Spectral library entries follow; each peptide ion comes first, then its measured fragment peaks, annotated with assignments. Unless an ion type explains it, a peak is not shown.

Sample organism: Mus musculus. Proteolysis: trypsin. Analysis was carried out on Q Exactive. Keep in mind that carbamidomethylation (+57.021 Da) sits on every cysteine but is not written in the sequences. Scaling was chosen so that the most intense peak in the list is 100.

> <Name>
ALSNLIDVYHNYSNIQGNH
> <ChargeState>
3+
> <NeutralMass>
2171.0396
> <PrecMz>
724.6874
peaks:
136.076: I = 8 <imm(Y)>
156.076: I = 47 <y1>
157.133: I = 100 <a2>
185.128: I = 37 <b2>
200.139: I = 8 <internal NL-CO>
202.082: I = 40 <internal SN>
228.133: I = 8 <internal NL>
229.118: I = 3 <internal ID>
252.109: I = 10 <y2-H2O>
253.092: I = 4 <y2-NH3>
254.150: I = 3 <b3-H2O>
270.119: I = 8 <y2>
272.159: I = 7 <b3>
297.156: I = 5 <internal LSN-H2O>
301.131: I = 7 <internal YH>
309.129: I = 4 <y3-H2O>
310.113: I = 5 <y3-NH3>
315.165: I = 26 <internal LSN>
327.140: I = 19 <y3>
328.186: I = 4 <internal IDV>
342.204: I = 6 <internal LID>
368.193: I = 5 <b4-H2O>
369.174: I = 6 <b4-NH3>
386.203: I = 5 <b4>
415.171: I = 5 <internal YHN>
437.190: I = 8 <y4-H2O>
438.173: I = 15 <y4-NH3>
455.200: I = 9 <y4>
482.261: I = 4 <b5-NH3>
499.286: I = 6 <b5>
515.226: I = 4 <y9-NH3++>
568.281: I = 5 <y5>
592.265: I = 8 <y10++>
682.321: I = 6 <y6>
752.333: I = 3 <y7-NH3>
769.357: I = 11 <y7>
780.847: I = 4 <y13++>
837.386: I = 4 <y14++>
932.421: I = 9 <y8>
1028.459: I = 5 <y9-H2O>
1029.439: I = 9 <y9-NH3>
1046.462: I = 15 <y9>
1166.500: I = 3 <y10-NH3>
1183.523: I = 11 <y10>
1346.581: I = 7 <y11>
END
Match confidence: 0.99

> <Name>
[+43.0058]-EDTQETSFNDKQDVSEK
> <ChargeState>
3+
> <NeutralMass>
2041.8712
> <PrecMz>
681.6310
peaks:
120.081: I = 27 <imm(F)>
129.102: I = 46 <y1-H2O>
130.086: I = 27 <y1-NH3>
145.061: I = 49 <a1>
147.113: I = 35 <y1>
171.076: I = 12 <internal TS-H2O>
173.056: I = 100 <b1>
189.086: I = 22 <internal TS>
199.071: I = 18 <internal DT-H2O>
212.103: I = 11 <internal TQ-H2O>
217.082: I = 15 <internal DT>
230.113: I = 22 <internal TQ>
240.097: I = 11 <internal QE-H2O>
258.108: I = 13 <internal QE>
258.144: I = 11 <y2-H2O>
276.156: I = 10 <y2>
288.082: I = 19 <b2>
327.130: I = 27 <internal DTQ-H2O>
341.144: I = 4 <internal TQE-H2O>
345.138: I = 6 <internal DTQ>
359.155: I = 6 <internal TQE>
363.187: I = 50 <y3>
371.119: I = 6 <b3-H2O>
389.131: I = 4 <b3>
462.257: I = 34 <y4>
577.286: I = 21 <y5>
648.809: I = 12 <y11++>
699.332: I = 12 <y12++>
705.339: I = 20 <y6>
754.850: I = 10 <y13-H2O++>
755.339: I = 5 <y13-NH3++>
763.859: I = 5 <y13++>
833.436: I = 17 <y7>
948.460: I = 15 <y8>
1045.475: I = 6 <y9-NH3>
1062.504: I = 17 <y9>
1209.572: I = 12 <y10>
1296.613: I = 10 <y11>
1297.608: I = 10 <y11 M+1>
END
Match confidence: 0.90